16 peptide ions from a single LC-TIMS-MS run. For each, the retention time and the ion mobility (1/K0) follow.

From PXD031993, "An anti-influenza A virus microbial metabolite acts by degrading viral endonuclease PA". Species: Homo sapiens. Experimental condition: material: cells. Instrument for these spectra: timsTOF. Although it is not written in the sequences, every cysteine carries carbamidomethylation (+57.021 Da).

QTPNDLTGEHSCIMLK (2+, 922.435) RT 33.4 min; 1/K0 = 1.110
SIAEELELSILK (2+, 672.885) RT 78.5 min; 1/K0 = 1.013
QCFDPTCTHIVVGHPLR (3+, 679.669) RT 37.2 min; 1/K0 = 0.989
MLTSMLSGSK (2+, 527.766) RT 35.5 min; 1/K0 = 0.867
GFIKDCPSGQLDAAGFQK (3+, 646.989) RT 38.2 min; 1/K0 = 0.849
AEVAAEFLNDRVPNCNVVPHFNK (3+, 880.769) RT 54.0 min; 1/K0 = 1.013
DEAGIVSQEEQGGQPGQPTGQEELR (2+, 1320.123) RT 33.0 min; 1/K0 = 1.283
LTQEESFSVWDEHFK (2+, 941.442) RT 52.1 min; 1/K0 = 1.146
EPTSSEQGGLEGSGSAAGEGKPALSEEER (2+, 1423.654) RT 21.5 min; 1/K0 = 1.342
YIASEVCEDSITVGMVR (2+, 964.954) RT 54.2 min; 1/K0 = 1.156
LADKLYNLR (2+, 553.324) RT 27.1 min; 1/K0 = 0.921
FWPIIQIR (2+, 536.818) RT 74.2 min; 1/K0 = 0.882
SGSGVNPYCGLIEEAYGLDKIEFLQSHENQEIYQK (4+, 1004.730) RT 79.3 min; 1/K0 = 1.162
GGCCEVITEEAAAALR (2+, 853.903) RT 52.7 min; 1/K0 = 1.084
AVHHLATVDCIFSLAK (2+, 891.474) RT 51.3 min; 1/K0 = 1.159
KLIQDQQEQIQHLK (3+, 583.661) RT 19.1 min; 1/K0 = 0.889